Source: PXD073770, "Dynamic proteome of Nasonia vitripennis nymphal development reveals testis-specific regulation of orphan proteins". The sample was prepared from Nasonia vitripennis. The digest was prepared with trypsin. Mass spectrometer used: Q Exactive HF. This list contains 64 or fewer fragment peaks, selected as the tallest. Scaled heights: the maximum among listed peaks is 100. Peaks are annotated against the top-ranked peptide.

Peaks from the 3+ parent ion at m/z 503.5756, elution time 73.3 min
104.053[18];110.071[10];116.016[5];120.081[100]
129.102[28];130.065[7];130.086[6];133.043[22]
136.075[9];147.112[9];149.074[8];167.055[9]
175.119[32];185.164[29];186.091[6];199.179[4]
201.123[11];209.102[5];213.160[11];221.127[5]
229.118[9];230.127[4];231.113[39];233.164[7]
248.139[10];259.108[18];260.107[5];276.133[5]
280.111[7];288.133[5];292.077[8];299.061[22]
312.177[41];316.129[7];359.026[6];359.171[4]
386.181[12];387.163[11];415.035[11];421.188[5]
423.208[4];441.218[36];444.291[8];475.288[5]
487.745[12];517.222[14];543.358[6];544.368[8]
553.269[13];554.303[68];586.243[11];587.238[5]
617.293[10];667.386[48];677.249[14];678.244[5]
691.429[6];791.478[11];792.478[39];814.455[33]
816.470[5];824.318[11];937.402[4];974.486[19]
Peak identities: 175.12 y1+ +R | 312.18 y2+ +H | 441.22 y3+ +E | 554.30 y4+ +L | 667.39 y5+ +L | 814.46 y6+ +F | 974.49 y7+ +C[Carbamidomethyl] | 487.75 y7++ | 553.27 y8++ +M | 617.29 y10++ +GA | 276.13 b2+ +QF | 423.21 y3-H2O+ | 259.11 b2-NH3+ | 316.13 b3-NH3+ | 386.18 b4-H2O+ | 387.16 b4-NH3+ | 517.22 b5-H2O+ | 677.25 b6-H2O+ | 824.32 b7-H2O+ | 937.40 b8-H2O+ | 248.14 a2+ | 260.11 internal GAM | 292.08 internal MC[Carbamidomethyl] | 421.19 internal C[Carbamidomethyl]FL | 104.05 immonium M | 110.07 immonium H | 120.08 immonium F | 133.04 immonium C(cam)
First choice: QFGAMC[Carbamidomethyl]FLLEHR
Reliability: 0.99
Cleavages seen: 9 of 11
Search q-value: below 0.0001
Species: Nasonia vitripennis
Observed mass: 1507.705 Da
Order not fixed by the main ion series: Q1-F2, G3-A4